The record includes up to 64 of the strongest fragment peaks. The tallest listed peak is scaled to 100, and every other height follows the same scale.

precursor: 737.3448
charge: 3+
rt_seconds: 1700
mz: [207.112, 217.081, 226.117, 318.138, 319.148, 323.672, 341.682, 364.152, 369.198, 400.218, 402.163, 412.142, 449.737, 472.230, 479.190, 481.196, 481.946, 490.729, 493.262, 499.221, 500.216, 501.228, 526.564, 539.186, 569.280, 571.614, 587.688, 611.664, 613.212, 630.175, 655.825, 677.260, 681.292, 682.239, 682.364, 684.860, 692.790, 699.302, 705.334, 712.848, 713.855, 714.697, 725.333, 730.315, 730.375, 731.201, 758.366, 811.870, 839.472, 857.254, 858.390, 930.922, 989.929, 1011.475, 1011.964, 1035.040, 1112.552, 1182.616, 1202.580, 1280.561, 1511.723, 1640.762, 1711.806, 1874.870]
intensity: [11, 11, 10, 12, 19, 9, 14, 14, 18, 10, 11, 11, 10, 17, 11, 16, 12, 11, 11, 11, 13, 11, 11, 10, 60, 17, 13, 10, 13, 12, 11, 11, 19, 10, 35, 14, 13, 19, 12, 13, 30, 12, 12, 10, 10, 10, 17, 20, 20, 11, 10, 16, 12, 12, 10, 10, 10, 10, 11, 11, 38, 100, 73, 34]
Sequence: TSFYAESGGQAGDTGVIEAHGR [99%]
Mods: none
Chemical formula: C93H140N28O35
Calculated monoisotopic mass: 2209.0036 Da
Precursor mass error: +4.1 ppm
Bonds covered: 11 of 21
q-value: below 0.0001
Source protein: Alanine--tRNA ligase (alaS, Q9A5C1)
Species: Caulobacter vibrioides
Neutral mass: 2209.013 Da
Ion assignments:
m/z 217.081: ES internal
m/z 341.682: y(6) 2+
m/z 364.152: YAE internal
m/z 369.198: y(3)
m/z 499.221: b(4)
m/z 569.280: y(5)
m/z 655.825: y(13) 2+
m/z 681.292: b(6)-H2O
m/z 682.364: y(6)
m/z 699.302: b(6)
m/z 712.848: y(15) 2+
m/z 811.870: y(17)-H2O 2+
m/z 989.929: b(20) 2+
m/z 1011.475: y(20) 2+
m/z 1511.723: y(16)
m/z 1640.762: y(17)
m/z 1711.806: y(18)
m/z 1874.870: y(19)

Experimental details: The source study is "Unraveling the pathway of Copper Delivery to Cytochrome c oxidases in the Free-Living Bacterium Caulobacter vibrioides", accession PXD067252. Source species: Caulobacter vibrioides NA1000. Sample details: strain: NA1000; material: whole cells. The digesting enzyme was trypsin. Spectrometer: timsTOF Pro.